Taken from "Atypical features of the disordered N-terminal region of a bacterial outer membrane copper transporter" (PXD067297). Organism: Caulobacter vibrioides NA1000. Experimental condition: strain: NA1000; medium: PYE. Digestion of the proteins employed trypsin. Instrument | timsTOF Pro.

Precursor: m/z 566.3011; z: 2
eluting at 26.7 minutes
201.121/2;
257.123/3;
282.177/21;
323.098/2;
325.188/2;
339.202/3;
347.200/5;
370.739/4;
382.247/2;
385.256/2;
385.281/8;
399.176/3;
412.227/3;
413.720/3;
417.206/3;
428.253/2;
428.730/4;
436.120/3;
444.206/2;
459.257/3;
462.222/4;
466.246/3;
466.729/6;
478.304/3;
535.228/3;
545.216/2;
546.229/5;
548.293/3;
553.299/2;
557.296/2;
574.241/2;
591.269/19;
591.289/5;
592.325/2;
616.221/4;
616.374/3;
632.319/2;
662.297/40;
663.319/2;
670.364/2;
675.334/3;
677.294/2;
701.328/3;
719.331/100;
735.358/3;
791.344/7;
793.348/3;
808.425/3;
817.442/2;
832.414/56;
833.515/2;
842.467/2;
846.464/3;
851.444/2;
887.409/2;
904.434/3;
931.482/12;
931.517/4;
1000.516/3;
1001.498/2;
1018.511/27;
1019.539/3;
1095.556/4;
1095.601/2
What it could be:
#1 ISVLGAEDATR [confident, 99%]
Elemental formula: C47H82N14O18
Share of listed intensity explained: 68%
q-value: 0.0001
Marked peaks: 201.121: b2 | 282.177: b3-18 | 347.200: y3 | 462.222: y4 | 466.246: y9(2+) | 557.296: precursor-18(2+) | 574.241: y5-17 | 591.269: y5 | 662.297: y6 | 670.364: b7 | 701.328: y7-18 | 719.331: y7 | 832.414: y8 | 931.482: y9 | 1000.516: y10-18 | 1001.498: y10-17 | 1018.511: y10